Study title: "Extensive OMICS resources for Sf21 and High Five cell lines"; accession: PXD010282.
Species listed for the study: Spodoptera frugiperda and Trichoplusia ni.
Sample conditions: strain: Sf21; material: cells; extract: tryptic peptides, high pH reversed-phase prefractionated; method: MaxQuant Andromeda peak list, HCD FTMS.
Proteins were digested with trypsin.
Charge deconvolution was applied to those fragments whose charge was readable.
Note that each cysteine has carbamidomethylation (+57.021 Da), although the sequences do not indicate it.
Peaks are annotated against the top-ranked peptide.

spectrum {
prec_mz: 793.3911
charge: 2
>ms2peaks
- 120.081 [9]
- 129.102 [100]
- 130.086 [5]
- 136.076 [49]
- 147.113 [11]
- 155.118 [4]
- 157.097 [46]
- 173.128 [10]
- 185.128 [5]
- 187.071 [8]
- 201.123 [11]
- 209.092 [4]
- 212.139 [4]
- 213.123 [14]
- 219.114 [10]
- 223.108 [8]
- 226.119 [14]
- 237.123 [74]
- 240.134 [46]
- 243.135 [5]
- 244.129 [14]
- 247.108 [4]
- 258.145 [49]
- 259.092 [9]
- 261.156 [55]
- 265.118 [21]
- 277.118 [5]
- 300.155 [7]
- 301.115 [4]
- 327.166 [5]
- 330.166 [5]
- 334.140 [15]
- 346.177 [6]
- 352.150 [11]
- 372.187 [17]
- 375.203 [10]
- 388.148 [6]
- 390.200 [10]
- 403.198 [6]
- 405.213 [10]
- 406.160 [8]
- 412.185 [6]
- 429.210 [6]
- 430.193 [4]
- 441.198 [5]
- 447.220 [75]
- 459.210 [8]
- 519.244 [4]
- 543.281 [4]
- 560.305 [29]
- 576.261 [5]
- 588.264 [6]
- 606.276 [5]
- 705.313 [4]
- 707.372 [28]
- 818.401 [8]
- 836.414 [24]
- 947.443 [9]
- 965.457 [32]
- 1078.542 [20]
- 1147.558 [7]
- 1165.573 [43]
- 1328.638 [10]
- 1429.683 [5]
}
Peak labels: 147.113 (y1 +K); 261.156 (y2 +N); 390.200 (y3 +E); 447.220 (y4 +G); 560.305 (y5 +L); 707.372 (y6 +F); 836.414 (y7 +E); 965.457 (y8 +E); 1078.542 (y9 +L); 1165.573 (y10 +S); 1328.638 (y11 +Y); 1429.683 (y12 +T); 157.097 (b2 +GV); 258.145 (b3 +T); 130.086 (y1-NH3); 244.129 (y2-NH3); 372.187 (y3-H2O); 429.210 (y4-H2O); 430.193 (y4-NH3); 543.281 (y5-NH3); 818.401 (y7-H2O); 947.443 (y8-H2O); 1147.558 (y10-H2O); 240.134 (b3-H2O); 403.198 (b4-H2O); 129.102 (a2); 173.128 (internal VT-CO); 187.071 (internal GE); 201.123 (internal VT); 237.123 (internal TY-CO); 243.135 (internal LE); 247.108 (internal TY-H2O); 259.092 (internal EE); 265.118 (internal TY); 277.118 (internal EF); 300.155 (internal LGE); 301.115 (internal GEN); 330.166 (internal SLE); 334.140 (internal TYS-H2O); 352.150 (internal TYS); 388.148 (internal EEF-H2O); 406.160 (internal EEF); 459.210 (internal SLEE); 519.244 (internal LEEF); 120.081 (imm F); 136.076 (imm Y)
What it could be:
  GVTYSLEEFLGENK, 99%
PTMs: none
Elemental formula: C71H108N16O25
Precursor mass error: +0.3 ppm
Explained intensity: 88%
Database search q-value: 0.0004
Measured neutral mass: 1584.768 Da
Order not fixed by the main ion series: G1-V2